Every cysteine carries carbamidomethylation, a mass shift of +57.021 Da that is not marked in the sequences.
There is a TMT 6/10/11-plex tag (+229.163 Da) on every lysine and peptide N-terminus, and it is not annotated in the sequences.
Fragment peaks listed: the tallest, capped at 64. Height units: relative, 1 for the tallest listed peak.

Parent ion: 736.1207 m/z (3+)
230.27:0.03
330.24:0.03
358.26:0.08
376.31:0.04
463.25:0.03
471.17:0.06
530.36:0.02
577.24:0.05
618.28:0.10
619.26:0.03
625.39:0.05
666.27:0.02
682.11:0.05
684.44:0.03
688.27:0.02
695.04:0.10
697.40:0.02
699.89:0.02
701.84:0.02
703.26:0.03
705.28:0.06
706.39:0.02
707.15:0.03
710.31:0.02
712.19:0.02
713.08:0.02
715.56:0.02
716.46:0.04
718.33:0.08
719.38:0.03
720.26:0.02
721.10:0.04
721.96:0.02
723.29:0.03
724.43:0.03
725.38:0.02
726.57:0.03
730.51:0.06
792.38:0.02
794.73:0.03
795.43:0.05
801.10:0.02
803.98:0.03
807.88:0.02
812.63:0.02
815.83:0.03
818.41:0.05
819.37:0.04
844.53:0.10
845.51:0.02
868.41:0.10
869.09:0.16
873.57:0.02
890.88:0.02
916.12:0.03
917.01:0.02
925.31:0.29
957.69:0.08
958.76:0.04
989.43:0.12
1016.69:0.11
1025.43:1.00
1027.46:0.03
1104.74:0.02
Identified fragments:
mz,ion
376.31,y1
463.25,y2
577.24,y3
705.28,y4
818.41,y5
625.39,y8 2+
868.41,y12 2+
925.31,y13 2+
471.17,b2
618.28,b3
844.53,b5
957.69,b6
1104.74,b7
695.04,b9 2+
330.24,a1
358.26,b1 or y1-H2O
619.26,b3 13C
706.39,y4 13C
845.51,b5 13C
958.76,b6 13C
Candidates, best first:
1. QIFILLFQRLQNSK, 99%
PTMs: only the fixed ones; Bond coverage: 11 of 13; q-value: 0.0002; Protein match: Exportin-2 (CSE1L, P55060); Species: Homo sapiens; Order taken from the database: Q8-R9

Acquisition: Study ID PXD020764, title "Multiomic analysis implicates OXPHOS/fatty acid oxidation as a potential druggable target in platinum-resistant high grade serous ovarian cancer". Sample organism: Homo sapiens. The sample was digested using trypsin. Spectra from Orbitrap Fusion, fragmentation method CID. Fragment tolerance: 0.5 m/z.